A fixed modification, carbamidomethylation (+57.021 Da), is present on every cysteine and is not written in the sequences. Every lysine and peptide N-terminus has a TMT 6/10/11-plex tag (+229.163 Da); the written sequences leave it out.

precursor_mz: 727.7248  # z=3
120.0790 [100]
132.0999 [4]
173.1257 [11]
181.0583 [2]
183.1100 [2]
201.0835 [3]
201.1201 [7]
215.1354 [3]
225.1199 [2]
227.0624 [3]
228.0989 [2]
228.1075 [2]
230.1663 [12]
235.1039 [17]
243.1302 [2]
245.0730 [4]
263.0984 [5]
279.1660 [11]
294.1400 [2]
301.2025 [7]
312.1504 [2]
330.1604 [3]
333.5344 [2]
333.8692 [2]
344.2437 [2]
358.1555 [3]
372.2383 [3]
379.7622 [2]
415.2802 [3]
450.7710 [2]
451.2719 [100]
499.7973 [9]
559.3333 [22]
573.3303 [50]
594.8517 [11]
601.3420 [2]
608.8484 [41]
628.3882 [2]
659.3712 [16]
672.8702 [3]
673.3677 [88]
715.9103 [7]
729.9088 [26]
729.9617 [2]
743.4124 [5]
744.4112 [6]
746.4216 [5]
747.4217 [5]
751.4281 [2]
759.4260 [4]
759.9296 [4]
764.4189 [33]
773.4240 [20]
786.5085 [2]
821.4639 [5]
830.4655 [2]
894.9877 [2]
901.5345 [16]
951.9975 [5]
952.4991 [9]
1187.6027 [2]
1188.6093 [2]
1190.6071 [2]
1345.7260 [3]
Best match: AAGKDPFAELSLEDFL (confidence 0.99)
Elemental formula: C95[13C]8H159N19[15N]2O30
Monoisotopic mass: 2180.1771 Da
Precursor mass error: -11.2 ppm
Protein's organism: Mus musculus
Observed mass: 2180.153 Da
Fragment ions:
mz,ion
120.0790,immonium F
132.0999,y1
173.1257,int. LS-CO
183.1100,int. LS-H2O
201.0835,int. AE
201.1201,int. LS
215.1354,int. EL-CO
225.1199,int. EL-H2O
227.0624,int. ED-H2O
230.1663,whole tag
235.1039,int. DF-CO
243.1302,int. EL
245.0730,int. ED
263.0984,int. DF
279.1660,y2
301.2025,b1
312.1504,int. ELS-H2O
330.1604,int. ELS
344.2437,a2
358.1555,int. LED
372.2383,b2
415.2802,int. GK
451.2719,b5(2+)
499.7973,b6(2+)
573.3303,b7(2+)
601.3420,int. AGKD
608.8484,b8(2+)
673.3677,b9(2+)
729.9088,b10(2+)
764.4189,b11-H2O(2+)
773.4240,b11(2+)
786.5085,b4
901.5345,b5
951.9975,b14(2+)
952.4991,b14(2+) M+1
1345.7260,b9

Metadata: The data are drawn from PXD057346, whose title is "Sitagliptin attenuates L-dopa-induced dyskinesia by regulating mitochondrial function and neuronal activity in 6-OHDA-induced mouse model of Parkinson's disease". The sample analysed here came from Mus musculus. Protein cleavage by trypsin. The spectra come from Orbitrap Exploris 240, and fragmentation was by HCD.